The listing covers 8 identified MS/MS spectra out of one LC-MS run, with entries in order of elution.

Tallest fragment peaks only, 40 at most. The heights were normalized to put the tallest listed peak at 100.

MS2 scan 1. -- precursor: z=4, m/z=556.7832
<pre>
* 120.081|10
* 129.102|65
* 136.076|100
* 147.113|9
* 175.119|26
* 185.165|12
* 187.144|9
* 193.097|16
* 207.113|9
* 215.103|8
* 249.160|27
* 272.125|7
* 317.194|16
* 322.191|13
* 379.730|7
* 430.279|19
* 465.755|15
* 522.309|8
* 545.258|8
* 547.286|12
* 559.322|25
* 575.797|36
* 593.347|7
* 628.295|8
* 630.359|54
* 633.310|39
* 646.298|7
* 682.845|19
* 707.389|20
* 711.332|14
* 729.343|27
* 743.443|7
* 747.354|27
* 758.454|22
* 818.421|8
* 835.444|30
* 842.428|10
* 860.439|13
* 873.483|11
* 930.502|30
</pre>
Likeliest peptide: ASKEETTIVDGYGDKAEIAAR
P(correct): 99%
Mods: none
Backbone bonds with an ion: 14 of 20
Interpreted peaks:
<pre>
* 120.081|10 "none"
* 129.102|65 "none"
* 136.076|100 "Y immonium"
* 147.113|9 "none"
* 175.119|26 "y1+"
* 185.165|12 "none"
* 187.144|9 "none"
* 193.097|16 "none"
* 207.113|9 "none"
* 215.103|8 "internal VD"
* 249.160|27 "none"
* 272.125|7 "internal VDG"
* 317.194|16 "y3+"
* 322.191|13 "none"
* 379.730|7 "y7++"
* 430.279|19 "y4+"
* 465.755|15 "y9++"
* 522.309|8 "none"
* 545.258|8 "b5+"
* 547.286|12 "y10++"
* 559.322|25 "y5+"
* 575.797|36 "y11++"
* 593.347|7 "none"
* 628.295|8 "b6-H2O+"
* 630.359|54 "y6+"
* 633.310|39 "y12++"
* 646.298|7 "none"
* 682.845|19 "y13++"
* 707.389|20 "none"
* 711.332|14 "none"
* 729.343|27 "b7-H2O+"
* 743.443|7 "none"
* 747.354|27 "b7+"
* 758.454|22 "y7+"
* 818.421|8 "none"
* 835.444|30 "none"
* 842.428|10 "b8-H2O+"
* 860.439|13 "b8+"
* 873.483|11 "y8+"
* 930.502|30 "y9+"
</pre>

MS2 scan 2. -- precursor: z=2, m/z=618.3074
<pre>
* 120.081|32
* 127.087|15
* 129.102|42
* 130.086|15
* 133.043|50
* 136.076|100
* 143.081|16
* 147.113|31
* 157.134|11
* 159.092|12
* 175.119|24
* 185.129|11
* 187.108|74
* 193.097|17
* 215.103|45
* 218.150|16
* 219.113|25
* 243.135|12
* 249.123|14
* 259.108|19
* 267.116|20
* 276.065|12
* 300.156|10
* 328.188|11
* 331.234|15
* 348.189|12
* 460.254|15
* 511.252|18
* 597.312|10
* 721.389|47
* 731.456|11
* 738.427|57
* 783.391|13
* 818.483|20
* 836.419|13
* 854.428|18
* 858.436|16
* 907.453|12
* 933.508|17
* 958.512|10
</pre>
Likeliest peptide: AAC(cam)DSGVMILAK
P(correct): 90%
Mods: carbamidomethylation on C3
Backbone bonds with an ion: 7 of 11
Interpreted peaks:
<pre>
* 120.081|32 "none"
* 127.087|15 "none"
* 129.102|42 "y1-H2O+"
* 130.086|15 "y1-NH3+"
* 133.043|50 "C(cam) immonium"
* 136.076|100 "none"
* 143.081|16 "b2+"
* 147.113|31 "y1+"
* 157.134|11 "none"
* 159.092|12 "none"
* 175.119|24 "none"
* 185.129|11 "none"
* 187.108|74 "none"
* 193.097|17 "none"
* 215.103|45 "none"
* 218.150|16 "y2+"
* 219.113|25 "none"
* 243.135|12 "none"
* 249.123|14 "none"
* 259.108|19 "none"
* 267.116|20 "none"
* 276.065|12 "none"
* 300.156|10 "none"
* 328.188|11 "none"
* 331.234|15 "y3+"
* 348.189|12 "none"
* 460.254|15 "none"
* 511.252|18 "none"
* 597.312|10 "none"
* 721.389|47 "none"
* 731.456|11 "y7+"
* 738.427|57 "none"
* 783.391|13 "none"
* 818.483|20 "y8+"
* 836.419|13 "none"
* 854.428|18 "none"
* 858.436|16 "none"
* 907.453|12 "none"
* 933.508|17 "y9+"
* 958.512|10 "none"
</pre>

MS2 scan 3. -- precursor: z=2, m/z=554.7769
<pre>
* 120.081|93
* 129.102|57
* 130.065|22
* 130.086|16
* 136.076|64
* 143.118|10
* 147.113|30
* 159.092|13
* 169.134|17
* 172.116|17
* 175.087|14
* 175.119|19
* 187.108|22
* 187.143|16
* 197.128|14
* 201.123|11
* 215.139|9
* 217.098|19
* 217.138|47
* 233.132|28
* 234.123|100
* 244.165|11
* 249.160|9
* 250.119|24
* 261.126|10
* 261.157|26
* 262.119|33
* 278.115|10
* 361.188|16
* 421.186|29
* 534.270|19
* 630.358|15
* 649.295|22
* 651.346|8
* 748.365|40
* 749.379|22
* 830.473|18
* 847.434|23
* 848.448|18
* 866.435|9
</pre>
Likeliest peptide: NFVVDIC(cam)GGK
P(correct): 99%
Mods: carbamidomethylation on C7
Backbone bonds with an ion: 7 of 9
Interpreted peaks:
<pre>
* 120.081|93 "F immonium"
* 129.102|57 "y1-H2O+"
* 130.065|22 "none"
* 130.086|16 "y1-NH3+"
* 136.076|64 "none"
* 143.118|10 "none"
* 147.113|30 "y1+"
* 159.092|13 "none"
* 169.134|17 "none"
* 172.116|17 "none"
* 175.087|14 "none"
* 175.119|19 "none"
* 187.108|22 "y2-NH3+"
* 187.143|16 "none"
* 197.128|14 "none"
* 201.123|11 "none"
* 215.139|9 "none"
* 217.098|19 "none"
* 217.138|47 "none"
* 233.132|28 "none"
* 234.123|100 "a2+"
* 244.165|11 "none"
* 249.160|9 "none"
* 250.119|24 "none"
* 261.126|10 "none"
* 261.157|26 "y3+"
* 262.119|33 "b2+"
* 278.115|10 "none"
* 361.188|16 "b3+"
* 421.186|29 "y4+"
* 534.270|19 "y5+"
* 630.358|15 "none"
* 649.295|22 "y6+"
* 651.346|8 "none"
* 748.365|40 "y7+"
* 749.379|22 "none"
* 830.473|18 "none"
* 847.434|23 "y8+"
* 848.448|18 "none"
* 866.435|9 "none"
</pre>

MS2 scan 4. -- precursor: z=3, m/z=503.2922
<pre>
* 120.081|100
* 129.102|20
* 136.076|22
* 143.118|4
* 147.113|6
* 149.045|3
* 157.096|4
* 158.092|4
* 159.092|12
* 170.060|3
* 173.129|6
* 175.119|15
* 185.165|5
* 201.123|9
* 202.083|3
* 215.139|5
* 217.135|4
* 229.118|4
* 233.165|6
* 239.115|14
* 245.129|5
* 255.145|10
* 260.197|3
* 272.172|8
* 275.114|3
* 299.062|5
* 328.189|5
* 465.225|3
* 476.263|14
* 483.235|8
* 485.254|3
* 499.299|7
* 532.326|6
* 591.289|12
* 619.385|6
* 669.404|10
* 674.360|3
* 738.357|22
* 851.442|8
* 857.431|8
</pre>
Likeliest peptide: IDVLVNNAGINIPR
P(correct): 90%
Mods: none
Backbone bonds with an ion: 6 of 13
Interpreted peaks:
<pre>
* 120.081|100 "none"
* 129.102|20 "none"
* 136.076|22 "none"
* 143.118|4 "none"
* 147.113|6 "none"
* 149.045|3 "none"
* 157.096|4 "none"
* 158.092|4 "y1-NH3+"
* 159.092|12 "none"
* 170.060|3 "none"
* 173.129|6 "none"
* 175.119|15 "y1+"
* 185.165|5 "none"
* 201.123|9 "a2+"
* 202.083|3 "none"
* 215.139|5 "none"
* 217.135|4 "none"
* 229.118|4 "b2+"
* 233.165|6 "none"
* 239.115|14 "none"
* 245.129|5 "none"
* 255.145|10 "y2-NH3+"
* 260.197|3 "none"
* 272.172|8 "y2+"
* 275.114|3 "none"
* 299.062|5 "none"
* 328.189|5 "b3+"
* 465.225|3 "none"
* 476.263|14 "none"
* 483.235|8 "none"
* 485.254|3 "none"
* 499.299|7 "y4+"
* 532.326|6 "none"
* 591.289|12 "none"
* 619.385|6 "none"
* 669.404|10 "y6+"
* 674.360|3 "none"
* 738.357|22 "none"
* 851.442|8 "none"
* 857.431|8 "none"
</pre>
Probably mixed in: GVIFDGFPR (2+), giving b2+ 157.096, y4+ 476.263, y5+ 591.289, y6+ 738.357, y7+ 851.442

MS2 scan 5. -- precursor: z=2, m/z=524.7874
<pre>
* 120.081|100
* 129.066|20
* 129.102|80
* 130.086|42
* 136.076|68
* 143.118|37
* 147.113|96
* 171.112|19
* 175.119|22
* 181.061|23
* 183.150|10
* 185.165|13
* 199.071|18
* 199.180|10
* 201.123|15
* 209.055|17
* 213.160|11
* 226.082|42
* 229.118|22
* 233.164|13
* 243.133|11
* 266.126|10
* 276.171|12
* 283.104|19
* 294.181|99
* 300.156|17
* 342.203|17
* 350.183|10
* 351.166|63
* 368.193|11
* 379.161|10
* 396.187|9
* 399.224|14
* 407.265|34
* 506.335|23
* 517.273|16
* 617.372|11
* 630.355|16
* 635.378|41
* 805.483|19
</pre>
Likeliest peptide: ENGLEVIFK
P(correct): 99%
Mods: none
Backbone bonds with an ion: 6 of 8
Interpreted peaks:
<pre>
* 120.081|100 "F immonium"
* 129.066|20 "none"
* 129.102|80 "y1-H2O+"
* 130.086|42 "y1-NH3+"
* 136.076|68 "none"
* 143.118|37 "internal GL-CO"
* 147.113|96 "y1+"
* 171.112|19 "internal GL"
* 175.119|22 "none"
* 181.061|23 "none"
* 183.150|10 "none"
* 185.165|13 "internal VI-CO"
* 199.071|18 "none"
* 199.180|10 "none"
* 201.123|15 "internal EV-CO"
* 209.055|17 "none"
* 213.160|11 "internal VI"
* 226.082|42 "b2-H2O+"
* 229.118|22 "internal EV"
* 233.164|13 "none"
* 243.133|11 "internal LE"
* 266.126|10 "none"
* 276.171|12 "y2-H2O+"
* 283.104|19 "b3-H2O+"
* 294.181|99 "y2+"
* 300.156|17 "internal GLE"
* 342.203|17 "internal LEV"
* 350.183|10 "none"
* 351.166|63 "none"
* 368.193|11 "none"
* 379.161|10 "none"
* 396.187|9 "b4-H2O+"
* 399.224|14 "internal GLEV"
* 407.265|34 "y3+"
* 506.335|23 "y4+"
* 517.273|16 "none"
* 617.372|11 "y5-H2O+"
* 630.355|16 "none"
* 635.378|41 "y5+"
* 805.483|19 "y7+"
</pre>

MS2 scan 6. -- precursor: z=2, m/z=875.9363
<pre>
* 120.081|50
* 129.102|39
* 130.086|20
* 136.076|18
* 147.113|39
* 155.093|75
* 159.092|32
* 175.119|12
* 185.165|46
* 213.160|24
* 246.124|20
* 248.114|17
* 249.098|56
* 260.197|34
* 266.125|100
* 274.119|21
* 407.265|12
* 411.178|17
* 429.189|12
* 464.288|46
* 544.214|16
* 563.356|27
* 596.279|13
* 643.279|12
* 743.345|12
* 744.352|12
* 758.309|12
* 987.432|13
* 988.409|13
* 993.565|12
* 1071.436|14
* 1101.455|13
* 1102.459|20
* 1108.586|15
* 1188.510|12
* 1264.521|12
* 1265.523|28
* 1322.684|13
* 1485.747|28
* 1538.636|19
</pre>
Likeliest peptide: HQYDVDTETVVGFLK
P(correct): 99%
Mods: none
Backbone bonds with an ion: 11 of 14
Interpreted peaks:
<pre>
* 120.081|50 "F immonium"
* 129.102|39 "y1-H2O+"
* 130.086|20 "y1-NH3+"
* 136.076|18 "Y immonium"
* 147.113|39 "y1+"
* 155.093|75 "none"
* 159.092|32 "none"
* 175.119|12 "none"
* 185.165|46 "none"
* 213.160|24 "none"
* 246.124|20 "none"
* 248.114|17 "b2-H2O+"
* 249.098|56 "b2-NH3+"
* 260.197|34 "y2+"
* 266.125|100 "b2+"
* 274.119|21 "none"
* 407.265|12 "y3+"
* 411.178|17 "b3-H2O+"
* 429.189|12 "b3+"
* 464.288|46 "y4+"
* 544.214|16 "b4+"
* 563.356|27 "y5+"
* 596.279|13 "none"
* 643.279|12 "b5+"
* 743.345|12 "none"
* 744.352|12 "none"
* 758.309|12 "b6+"
* 987.432|13 "none"
* 988.409|13 "b8+"
* 993.565|12 "y9+"
* 1071.436|14 "b9-H2O+"
* 1101.455|13 "none"
* 1102.459|20 "none"
* 1108.586|15 "y10+"
* 1188.510|12 "b10+"
* 1264.521|12 "none"
* 1265.523|28 "none"
* 1322.684|13 "y12+"
* 1485.747|28 "y13+"
* 1538.636|19 "none"
</pre>
Probably mixed in: LVSWYDNEFGYSNR (2+), giving y1+ 175.119, b2+ 213.160, y5+ 596.279, y6+ 743.345, y9+ 1101.455, y10+ 1264.521

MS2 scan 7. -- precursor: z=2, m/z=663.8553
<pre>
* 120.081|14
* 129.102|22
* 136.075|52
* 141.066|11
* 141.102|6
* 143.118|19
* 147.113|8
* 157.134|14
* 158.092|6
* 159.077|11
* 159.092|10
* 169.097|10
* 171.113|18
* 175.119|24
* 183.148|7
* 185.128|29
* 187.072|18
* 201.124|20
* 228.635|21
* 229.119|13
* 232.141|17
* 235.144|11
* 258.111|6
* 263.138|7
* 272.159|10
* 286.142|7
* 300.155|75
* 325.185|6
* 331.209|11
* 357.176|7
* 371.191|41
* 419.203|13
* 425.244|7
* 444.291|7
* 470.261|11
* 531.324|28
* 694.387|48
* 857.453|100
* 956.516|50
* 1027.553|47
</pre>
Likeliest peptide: ADIAVYYSLVGR
P(correct): 99%
Mods: none
Backbone bonds with an ion: 10 of 11
Interpreted peaks:
<pre>
* 120.081|14 "none"
* 129.102|22 "none"
* 136.075|52 "Y immonium"
* 141.066|11 "none"
* 141.102|6 "none"
* 143.118|19 "internal AV-CO"
* 147.113|8 "none"
* 157.134|14 "internal IA-CO"
* 158.092|6 "y1-NH3+"
* 159.077|11 "a2+"
* 159.092|10 "none"
* 169.097|10 "none"
* 171.113|18 "internal AV"
* 175.119|24 "y1+"
* 183.148|7 "none"
* 185.128|29 "internal IA"
* 187.072|18 "b2+"
* 201.124|20 "internal SL"
* 228.635|21 "none"
* 229.119|13 "internal DI"
* 232.141|17 "y2+"
* 235.144|11 "internal VY-CO"
* 258.111|6 "none"
* 263.138|7 "internal VY"
* 272.159|10 "a3+"
* 286.142|7 "none"
* 300.155|75 "b3+"
* 325.185|6 "none"
* 331.209|11 "y3+"
* 357.176|7 "none"
* 371.191|41 "b4+"
* 419.203|13 "none"
* 425.244|7 "none"
* 444.291|7 "y4+"
* 470.261|11 "b5+"
* 531.324|28 "y5+"
* 694.387|48 "y6+"
* 857.453|100 "y7+"
* 956.516|50 "y8+"
* 1027.553|47 "y9+"
</pre>

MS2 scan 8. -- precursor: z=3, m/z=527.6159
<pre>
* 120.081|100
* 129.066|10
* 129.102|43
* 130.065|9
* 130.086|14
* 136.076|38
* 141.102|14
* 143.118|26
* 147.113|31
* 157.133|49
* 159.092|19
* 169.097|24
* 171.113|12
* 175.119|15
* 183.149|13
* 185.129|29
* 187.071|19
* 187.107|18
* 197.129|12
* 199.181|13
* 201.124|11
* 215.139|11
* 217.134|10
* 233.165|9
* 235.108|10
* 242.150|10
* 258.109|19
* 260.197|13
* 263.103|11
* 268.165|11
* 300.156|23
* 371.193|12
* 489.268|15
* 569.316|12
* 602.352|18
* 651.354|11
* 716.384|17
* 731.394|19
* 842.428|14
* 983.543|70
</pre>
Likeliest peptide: FKDFLAQELDNIK
P(correct): 98%
Mods: none
Backbone bonds with an ion: 6 of 12
Interpreted peaks:
<pre>
* 120.081|100 "F immonium"
* 129.066|10 "none"
* 129.102|43 "y1-H2O+"
* 130.065|9 "none"
* 130.086|14 "y1-NH3+"
* 136.076|38 "none"
* 141.102|14 "none"
* 143.118|26 "none"
* 147.113|31 "y1+"
* 157.133|49 "none"
* 159.092|19 "none"
* 169.097|24 "none"
* 171.113|12 "none"
* 175.119|15 "none"
* 183.149|13 "none"
* 185.129|29 "none"
* 187.071|19 "none"
* 187.107|18 "none"
* 197.129|12 "none"
* 199.181|13 "none"
* 201.124|11 "none"
* 215.139|11 "none"
* 217.134|10 "none"
* 233.165|9 "none"
* 235.108|10 "none"
* 242.150|10 "none"
* 258.109|19 "none"
* 260.197|13 "y2+"
* 263.103|11 "none"
* 268.165|11 "none"
* 300.156|23 "none"
* 371.193|12 "internal QEL"
* 489.268|15 "y4+"
* 569.316|12 "none"
* 602.352|18 "y5+"
* 651.354|11 "b5+"
* 716.384|17 "none"
* 731.394|19 "y6+"
* 842.428|14 "y7-NH3+"
* 983.543|70 "none"
</pre>

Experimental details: The enzyme used for digestion was trypsin. These are HCD spectra acquired on Q Exactive HF.